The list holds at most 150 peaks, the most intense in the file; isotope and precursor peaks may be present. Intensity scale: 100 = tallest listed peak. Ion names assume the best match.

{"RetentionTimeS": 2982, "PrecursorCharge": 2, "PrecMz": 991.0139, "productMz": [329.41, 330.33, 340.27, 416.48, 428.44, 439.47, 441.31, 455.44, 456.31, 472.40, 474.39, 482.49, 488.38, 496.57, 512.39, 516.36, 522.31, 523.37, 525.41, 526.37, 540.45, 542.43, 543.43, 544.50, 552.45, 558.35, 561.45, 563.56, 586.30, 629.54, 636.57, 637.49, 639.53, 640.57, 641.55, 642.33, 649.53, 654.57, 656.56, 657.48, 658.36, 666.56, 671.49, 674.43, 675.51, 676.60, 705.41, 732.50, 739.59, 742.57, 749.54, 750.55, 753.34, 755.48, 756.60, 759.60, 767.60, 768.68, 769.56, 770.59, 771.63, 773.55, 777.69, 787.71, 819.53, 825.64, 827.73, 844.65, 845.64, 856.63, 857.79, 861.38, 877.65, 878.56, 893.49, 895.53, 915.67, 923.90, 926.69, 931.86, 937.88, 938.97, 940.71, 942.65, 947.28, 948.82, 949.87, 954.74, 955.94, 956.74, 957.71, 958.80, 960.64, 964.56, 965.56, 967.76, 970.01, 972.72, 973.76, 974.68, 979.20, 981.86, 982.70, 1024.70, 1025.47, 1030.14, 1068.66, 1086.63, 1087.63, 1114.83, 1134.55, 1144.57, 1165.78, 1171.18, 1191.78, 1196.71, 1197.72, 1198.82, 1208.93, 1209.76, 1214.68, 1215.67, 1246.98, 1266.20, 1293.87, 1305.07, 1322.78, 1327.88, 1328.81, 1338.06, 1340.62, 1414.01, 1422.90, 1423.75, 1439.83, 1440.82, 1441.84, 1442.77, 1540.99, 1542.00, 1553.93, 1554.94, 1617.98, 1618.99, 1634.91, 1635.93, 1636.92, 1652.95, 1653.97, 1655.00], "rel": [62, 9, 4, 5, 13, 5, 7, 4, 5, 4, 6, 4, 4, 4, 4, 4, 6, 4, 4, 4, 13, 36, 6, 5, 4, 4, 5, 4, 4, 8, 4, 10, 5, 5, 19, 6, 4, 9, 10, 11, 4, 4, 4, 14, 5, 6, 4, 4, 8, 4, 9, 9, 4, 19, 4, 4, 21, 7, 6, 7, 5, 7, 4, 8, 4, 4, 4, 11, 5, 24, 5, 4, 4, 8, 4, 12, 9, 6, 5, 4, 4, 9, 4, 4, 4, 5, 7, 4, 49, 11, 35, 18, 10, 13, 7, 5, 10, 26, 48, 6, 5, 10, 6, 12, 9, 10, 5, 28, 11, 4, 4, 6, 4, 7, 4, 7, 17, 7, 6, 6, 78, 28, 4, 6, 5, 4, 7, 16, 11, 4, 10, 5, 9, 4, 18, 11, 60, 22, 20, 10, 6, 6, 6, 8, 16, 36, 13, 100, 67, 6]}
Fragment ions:
| m/z | ion |
|---|---|
| 329.41 | y3 |
| 428.44 | y4 |
| 441.31 | b4 |
| 512.39 | a5 |
| 525.41 | y5-NH3 |
| 540.45 | b5 |
| 542.43 | y5 |
| 543.43 | y5 iso1 |
| 637.49 | b6-NH3 |
| 641.55 | y6 |
| 654.57 | b6 |
| 739.59 | a7 |
| 749.54 | b7-H2O |
| 750.55 | b7-NH3 |
| 755.48 | y7 |
| 756.60 | y7 iso1 |
| 767.60 | b7 |
| 768.68 | b7 iso1 |
| 856.63 | y8 |
| 857.79 | y8 iso1 |
| 877.65 | b8-H2O |
| 878.56 | b8-NH3 |
| 895.53 | b8 |
| 957.71 | y9 |
| 958.80 | y9 iso1 |
| 1024.70 | b9 |
| 1068.66 | y10-H2O |
| 1086.63 | y10 |
| 1087.63 | y10 iso1 |
| 1196.71 | y11-H2O |
| 1197.72 | y11-NH3 |
| 1214.68 | y11 |
| 1215.67 | y11 iso1 |
| 1322.78 | b12-H2O |
| 1327.88 | y12 |
| 1328.81 | y12 iso1 |
| 1422.90 | b13-NH3 |
| 1439.83 | b13 |
| 1440.82 | b13 iso1 |
| 1441.84 | y13 |
| 1442.77 | y13 iso1 |
| 1540.99 | y14 |
| 1542.00 | y14 iso1 |
| 1553.93 | b14 |
| 1554.94 | b14 iso1 |
| 1634.91 | b15-H2O |
| 1635.93 | b15-NH3 |
| 1636.92 | b15-NH3 iso1 |
| 1652.95 | b15 |
| 1653.97 | y15 |
| 1655.00 | y15 iso1 |
Putative peptide: TPEIVNIQETTNVNVPGR
Match confidence: probable
Monoisotopic mass: 1980.0276 Da; Cleavages seen: 13 of 17; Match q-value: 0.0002; From protein: Alpha-tectorin (Tecta, O08523); Residues: 227-244; Protein's organism: Mus musculus; Residues whose order the peaks leave open: T1-E3, P16-R18

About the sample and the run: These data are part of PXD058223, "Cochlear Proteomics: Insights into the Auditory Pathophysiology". The sample was prepared from Mus musculus. Recorded for this sample: strain: BALB/c; material: cochlea. Proteolysis: trypsin. Spectra from LTQ Orbitrap Velos, fragmentation method CID. Fragment tolerance: 0.5 m/z.